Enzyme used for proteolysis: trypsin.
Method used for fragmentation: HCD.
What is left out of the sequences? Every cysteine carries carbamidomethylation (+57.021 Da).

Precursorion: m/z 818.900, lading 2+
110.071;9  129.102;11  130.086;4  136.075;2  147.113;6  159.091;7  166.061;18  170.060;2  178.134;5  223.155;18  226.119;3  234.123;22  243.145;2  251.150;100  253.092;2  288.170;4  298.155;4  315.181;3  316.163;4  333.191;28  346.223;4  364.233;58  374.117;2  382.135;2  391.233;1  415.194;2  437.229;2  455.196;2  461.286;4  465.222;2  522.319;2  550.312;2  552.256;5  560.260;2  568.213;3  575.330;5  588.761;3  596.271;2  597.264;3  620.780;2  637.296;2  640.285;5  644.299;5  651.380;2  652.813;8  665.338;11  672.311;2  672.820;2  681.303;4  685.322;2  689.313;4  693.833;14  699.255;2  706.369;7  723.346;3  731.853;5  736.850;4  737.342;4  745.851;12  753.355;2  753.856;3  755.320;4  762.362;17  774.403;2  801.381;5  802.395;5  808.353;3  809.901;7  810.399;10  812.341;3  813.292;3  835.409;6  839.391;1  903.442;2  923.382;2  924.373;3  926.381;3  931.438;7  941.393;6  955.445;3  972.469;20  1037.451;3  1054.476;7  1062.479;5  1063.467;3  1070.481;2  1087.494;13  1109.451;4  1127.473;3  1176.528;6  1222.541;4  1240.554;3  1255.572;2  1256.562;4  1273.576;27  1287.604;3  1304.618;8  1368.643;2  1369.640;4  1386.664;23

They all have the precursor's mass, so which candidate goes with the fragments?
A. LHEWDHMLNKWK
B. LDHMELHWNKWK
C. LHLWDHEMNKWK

C - LHLWDHEMNKWK.

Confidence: fairly high, 90%
Fragment ions: y1 at 147.113; y2 at 333.191; y3 at 461.286; y4 at 575.330; y5 at 706.369; y6 at 835.409; y7 at 972.469; y8 at 1087.494; y9 at 1273.576; y9++ at 637.296; y10 at 1386.664; y10++ at 693.833; y11++ at 762.362; b2 at 251.150; b3 at 364.233; b4 at 550.312; b5 at 665.338; b6 at 802.395; b7 at 931.438; b8 at 1062.479; b9 at 1176.528; b9++ at 588.761; b10 at 1304.618; b10++ at 652.813; b11++ at 745.851; y1-H2O at 129.102; y1-NH3 at 130.086; y2-H2O at 315.181; y2-NH3 at 316.163; y7-NH3 at 955.445; y9-H2O at 1255.572; y10-H2O at 1368.643; y10-NH3 at 1369.640; y10-NH3++ at 685.322; y11-H2O++ at 753.355; y11-NH3++ at 753.856; b3-H2O at 346.223; b10-NH3++ at 644.299; b11-H2O++ at 736.850; b11-NH3++ at 737.342; a2 at 223.155; a4 at 522.319; a6 at 774.403; a7 at 903.442; precursor-H2O++ at 809.901; NK internal at 243.145; DH internal at 253.092; DHE internal at 382.135; LWD internal at 415.194; HLW internal at 437.229; HLWD internal at 552.256; MNKW internal at 560.260; WDHE internal at 568.213; imm. H at 110.071; imm. W at 159.091; precursor-H2O++ isotope at 810.399